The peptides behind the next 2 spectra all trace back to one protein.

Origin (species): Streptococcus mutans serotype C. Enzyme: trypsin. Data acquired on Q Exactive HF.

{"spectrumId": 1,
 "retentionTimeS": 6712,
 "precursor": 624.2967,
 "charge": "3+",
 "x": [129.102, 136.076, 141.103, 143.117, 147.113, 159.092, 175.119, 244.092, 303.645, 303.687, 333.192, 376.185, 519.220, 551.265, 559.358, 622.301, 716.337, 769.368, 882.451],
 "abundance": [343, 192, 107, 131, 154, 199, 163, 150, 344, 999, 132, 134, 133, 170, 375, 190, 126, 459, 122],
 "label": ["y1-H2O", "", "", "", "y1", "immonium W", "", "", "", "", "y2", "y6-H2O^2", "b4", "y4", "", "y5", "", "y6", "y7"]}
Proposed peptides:
1) QFENLNDQLFASMWK | 99%

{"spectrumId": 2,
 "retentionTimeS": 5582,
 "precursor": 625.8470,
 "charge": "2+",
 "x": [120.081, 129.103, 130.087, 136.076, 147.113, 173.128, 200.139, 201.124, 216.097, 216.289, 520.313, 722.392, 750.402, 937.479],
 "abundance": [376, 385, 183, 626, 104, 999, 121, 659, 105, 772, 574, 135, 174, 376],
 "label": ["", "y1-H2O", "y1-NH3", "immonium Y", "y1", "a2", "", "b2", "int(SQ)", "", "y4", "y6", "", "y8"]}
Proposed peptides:
1) SLLSQMAPYLK | 99%

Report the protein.
ABC transporter ATP-binding protein (IGS65_003580, A0AAX1K4F0).

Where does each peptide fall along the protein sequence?
SLLSQMAPYLK (7-17), QFENLNDQLFASMWK (229-243).

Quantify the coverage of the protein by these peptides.
Covered residues: 26/584 (4%).